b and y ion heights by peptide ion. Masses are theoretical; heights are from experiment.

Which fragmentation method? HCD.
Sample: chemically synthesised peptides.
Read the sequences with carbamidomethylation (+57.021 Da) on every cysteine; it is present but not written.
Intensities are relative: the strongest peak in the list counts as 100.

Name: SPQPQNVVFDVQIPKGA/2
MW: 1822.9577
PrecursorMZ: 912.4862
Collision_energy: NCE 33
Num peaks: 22
185.092 8 b(2)+
275.171 14 y(3)+
313.151 11 b(3)+
372.224 100 y(4)+
485.308 12 y(5)+
613.367 4 y(6)+
652.305 4 b(6)+
712.435 6 y(7)+
751.373 9 b(7)+
756.414 6 y(14)++
827.462 4 y(8)+
850.442 7 b(8)+
974.531 9 y(9)+
997.510 2 b(9)+
1073.599 14 y(10)+
1112.537 7 b(10)+
1172.667 3 y(11)+
1211.605 3 b(11)+
1286.710 4 y(12)+
1339.664 4 b(12)+
1452.748 2 b(13)+
1511.822 13 y(14)+

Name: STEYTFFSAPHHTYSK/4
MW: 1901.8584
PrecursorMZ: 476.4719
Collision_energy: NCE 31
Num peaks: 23
147.113 24 y(1)+
189.087 13 b(2)+
199.108 1 y(3)++
234.145 17 y(2)+
290.480 2 y(7)+++
318.130 14 b(3)+
386.690 22 y(6)++
392.193 10 y(10)+++
397.208 9 y(3)+
435.217 100 y(7)++
470.735 20 y(8)++
481.193 8 b(4)+
498.256 13 y(4)+
514.251 83 y(9)++
582.241 13 b(5)+
587.786 59 y(10)++
635.315 35 y(5)+
661.320 13 y(11)++
711.844 3 y(12)++
772.374 12 y(6)+
869.426 44 y(7)+
940.464 7 y(8)+
1027.496 4 y(9)+

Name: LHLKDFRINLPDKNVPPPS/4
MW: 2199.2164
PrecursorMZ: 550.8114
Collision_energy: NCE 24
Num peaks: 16
106.050 9 y(1)+
203.103 41 y(2)+
300.155 16 y(3)+
397.208 22 y(4)+
482.940 6 y(13)+++
531.963 19 y(14)+++
532.293 28 y(10)++
569.330 6 b(9)++
602.012 100 b(15)+++
607.356 9 b(5)+
625.872 6 b(10)++
634.363 44 b(16)+++
666.714 56 b(17)+++
723.907 9 y(13)++
795.959 3 b(13)++
797.441 3 y(14)++